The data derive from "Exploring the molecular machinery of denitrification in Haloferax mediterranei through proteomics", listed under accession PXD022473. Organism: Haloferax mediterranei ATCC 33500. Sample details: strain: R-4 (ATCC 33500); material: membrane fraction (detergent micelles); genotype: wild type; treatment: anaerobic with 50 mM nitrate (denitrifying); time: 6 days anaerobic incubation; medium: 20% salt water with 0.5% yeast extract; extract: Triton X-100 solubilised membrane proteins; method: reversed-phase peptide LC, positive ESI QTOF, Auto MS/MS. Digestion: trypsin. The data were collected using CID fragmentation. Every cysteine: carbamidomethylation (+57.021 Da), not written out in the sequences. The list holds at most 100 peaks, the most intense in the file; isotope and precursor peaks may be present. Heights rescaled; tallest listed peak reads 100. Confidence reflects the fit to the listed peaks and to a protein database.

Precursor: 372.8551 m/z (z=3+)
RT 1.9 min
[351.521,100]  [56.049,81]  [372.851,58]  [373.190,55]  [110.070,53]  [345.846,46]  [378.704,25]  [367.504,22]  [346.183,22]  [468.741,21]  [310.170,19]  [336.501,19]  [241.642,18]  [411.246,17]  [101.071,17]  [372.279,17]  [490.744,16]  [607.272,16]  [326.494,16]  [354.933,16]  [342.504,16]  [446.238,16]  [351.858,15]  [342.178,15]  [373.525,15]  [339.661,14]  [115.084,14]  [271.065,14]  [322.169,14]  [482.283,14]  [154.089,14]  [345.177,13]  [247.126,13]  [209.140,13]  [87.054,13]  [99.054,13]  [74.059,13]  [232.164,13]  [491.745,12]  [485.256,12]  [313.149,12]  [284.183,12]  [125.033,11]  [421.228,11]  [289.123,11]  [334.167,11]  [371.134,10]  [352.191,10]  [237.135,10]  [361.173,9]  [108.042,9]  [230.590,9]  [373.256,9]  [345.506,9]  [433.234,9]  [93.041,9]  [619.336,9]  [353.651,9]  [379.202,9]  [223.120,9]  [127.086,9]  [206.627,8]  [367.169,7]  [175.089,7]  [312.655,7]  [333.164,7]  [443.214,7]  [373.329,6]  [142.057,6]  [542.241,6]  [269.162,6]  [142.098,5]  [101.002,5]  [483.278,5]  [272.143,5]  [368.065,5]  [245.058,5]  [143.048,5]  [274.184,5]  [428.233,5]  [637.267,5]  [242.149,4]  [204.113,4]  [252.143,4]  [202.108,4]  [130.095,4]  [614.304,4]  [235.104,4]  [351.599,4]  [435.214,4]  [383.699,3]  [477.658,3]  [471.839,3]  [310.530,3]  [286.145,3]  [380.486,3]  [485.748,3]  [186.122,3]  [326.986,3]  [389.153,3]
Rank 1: M(ox)NVHHAHVR (confidence 99%)
Chemical formula: C46H73N19O12S
Calculated mass: 1115.5407 Da
Explained intensity: 22%
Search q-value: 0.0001
Protein match: CBS domain-containing protein (cbs, I3R769)
Explained peaks: 87.054 -> immonium N, 110.070 -> immonium H, 241.642 -> y4++, 245.058 -> b2-NH3, 274.184 -> y2, 310.170 -> y5++, 333.164 -> a3, 353.651 -> b6++, 367.169 -> parent-NH3+++, 372.851 -> parent+++, 378.704 -> y6++, 379.202 -> y6++ iso1, 411.246 -> y3, 428.233 -> y7++, 482.283 -> y4, 485.256 -> y8++, 619.336 -> y5